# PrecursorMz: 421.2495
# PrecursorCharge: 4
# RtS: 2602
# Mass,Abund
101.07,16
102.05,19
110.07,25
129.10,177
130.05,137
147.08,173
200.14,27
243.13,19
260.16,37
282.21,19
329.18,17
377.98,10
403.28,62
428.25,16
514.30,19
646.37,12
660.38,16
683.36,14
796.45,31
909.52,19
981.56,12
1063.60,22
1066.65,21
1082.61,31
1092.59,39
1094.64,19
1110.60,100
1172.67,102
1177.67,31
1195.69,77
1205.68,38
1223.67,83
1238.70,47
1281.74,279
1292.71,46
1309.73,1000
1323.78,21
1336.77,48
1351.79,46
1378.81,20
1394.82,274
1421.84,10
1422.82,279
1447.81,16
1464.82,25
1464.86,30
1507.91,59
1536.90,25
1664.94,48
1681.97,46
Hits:
1. AKEGKIEIFRHILQ (almost certain)
Formula: C77H128N22O20; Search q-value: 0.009; Measured neutral mass: 1680.969 Da; Stretches of unproven order: A1-K2, G4-K5, I6-R10
Peaks accounted for:
imm Q 101.07
imm E 102.05
imm H 110.07
y1-NH3 130.05
y1 147.08
b2 200.14
y2-NH3 243.13
y2 260.16
b3 329.18
int. EGKI 428.25
b5 514.30
b11-H2O^2 646.37
y6-NH3 796.45
y7-NH3 909.52
b10 1172.67
a11 1281.74
b11-NH3 1292.71
b11 1309.73
y11-NH3 1336.77
a12 1394.82
b12 1422.82
y12-H2O 1464.82
parent 1681.97

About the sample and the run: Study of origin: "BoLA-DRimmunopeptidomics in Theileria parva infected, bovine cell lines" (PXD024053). The sample originates from Bos taurus. Data were acquired on peptides that had not been treated with a protease.